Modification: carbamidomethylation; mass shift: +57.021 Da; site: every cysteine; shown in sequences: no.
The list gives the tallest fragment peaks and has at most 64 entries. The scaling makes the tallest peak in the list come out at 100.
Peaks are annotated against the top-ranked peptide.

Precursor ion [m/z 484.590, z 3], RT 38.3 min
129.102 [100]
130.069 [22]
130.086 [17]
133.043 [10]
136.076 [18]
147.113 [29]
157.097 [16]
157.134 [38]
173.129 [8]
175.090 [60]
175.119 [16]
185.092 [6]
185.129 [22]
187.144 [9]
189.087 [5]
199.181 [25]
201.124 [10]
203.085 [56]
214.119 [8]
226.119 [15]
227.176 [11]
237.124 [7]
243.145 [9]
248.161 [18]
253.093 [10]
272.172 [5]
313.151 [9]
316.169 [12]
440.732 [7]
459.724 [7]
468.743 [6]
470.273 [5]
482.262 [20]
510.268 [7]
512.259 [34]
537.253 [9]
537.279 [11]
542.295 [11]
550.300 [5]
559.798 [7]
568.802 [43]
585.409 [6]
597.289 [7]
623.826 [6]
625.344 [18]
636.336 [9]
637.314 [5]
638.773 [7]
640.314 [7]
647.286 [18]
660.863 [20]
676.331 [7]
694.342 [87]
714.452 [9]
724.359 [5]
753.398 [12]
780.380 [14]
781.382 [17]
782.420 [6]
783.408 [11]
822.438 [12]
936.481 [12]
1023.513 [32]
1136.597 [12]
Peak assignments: 147.113 is y1 | 248.161 is y2 | 482.262 is y4 | 597.289 is y5 | 694.342 is y6 | 822.438 is y7 | 936.481 is y8 | 468.743 is y8++ | 1023.513 is y9 | 512.259 is y9++ | 1136.597 is y10 | 568.802 is y10++ | 625.344 is y11++ | 660.863 is y12++ | 203.085 is b2 | 316.169 is b3 | 129.102 is y1-H2O | 130.086 is y1-NH3 | 676.331 is y6-H2O | 559.798 is y10-H2O++ | 175.090 is a2 | 157.134 is int(AI-CO) | 173.129 is int(LS-CO) | 185.129 is int(AI) | 199.181 is int(IL-CO) | 201.124 is int(LS) | 227.176 is int(IL) | 243.145 is int(NK)
Match: MAILSNKPDSFTK (prob. 0.99)
Matched intensity: 68%; Backbone bonds with an ion: 11 of 12; Organism: Sulfurospirillum multivorans

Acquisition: Species listed for the study: Sulfurospirillum multivorans and Sulfurospirillum cavolei NBRC 109482. Digestion of the proteins employed trypsin. Fragmentation: HCD; instrument: Orbitrap Fusion.